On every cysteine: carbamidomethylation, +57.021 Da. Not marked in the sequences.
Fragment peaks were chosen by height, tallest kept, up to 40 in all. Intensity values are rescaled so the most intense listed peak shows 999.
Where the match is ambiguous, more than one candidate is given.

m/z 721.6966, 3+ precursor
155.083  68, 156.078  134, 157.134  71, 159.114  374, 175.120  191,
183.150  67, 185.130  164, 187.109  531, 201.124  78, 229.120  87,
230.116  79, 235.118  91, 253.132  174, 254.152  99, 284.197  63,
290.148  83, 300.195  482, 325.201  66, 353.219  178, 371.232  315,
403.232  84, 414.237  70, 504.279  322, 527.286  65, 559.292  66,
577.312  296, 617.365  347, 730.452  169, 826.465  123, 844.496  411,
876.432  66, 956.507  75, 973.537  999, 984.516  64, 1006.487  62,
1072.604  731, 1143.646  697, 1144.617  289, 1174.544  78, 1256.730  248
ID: GPVVMAEDFLDINGQPINPH
Confidence: fairly high
Modifications: none
Formula: C96H147N25O30S
Error: +9.9 ppm
Matched intensity: 13%
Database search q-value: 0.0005
Organism: Homo sapiens
Termini: one end was not made by the enzyme
Residues whose order the peaks leave open: G1-P2, M5-D11, N13-Q15, P16-N18
Peaks accounted for: 155.083 [b2] | 156.078 [y1] | 253.132 [y2] | 254.152 [b3] | 353.219 [b4] | 577.312 [y5] | 876.432 [y8] | 1174.544 [b11]

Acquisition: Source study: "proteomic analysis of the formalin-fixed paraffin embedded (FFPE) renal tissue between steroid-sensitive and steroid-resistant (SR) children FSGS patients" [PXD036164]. Sample species: Homo sapiens. The sample: material: kidney biopsy, formalin-fixed paraffin-embedded; clinical group: focal segmental glomerulosclerosis (children). Protein digestion was performed with trypsin. Acquisition details: instrument Q Exactive HF, fragmentation HCD.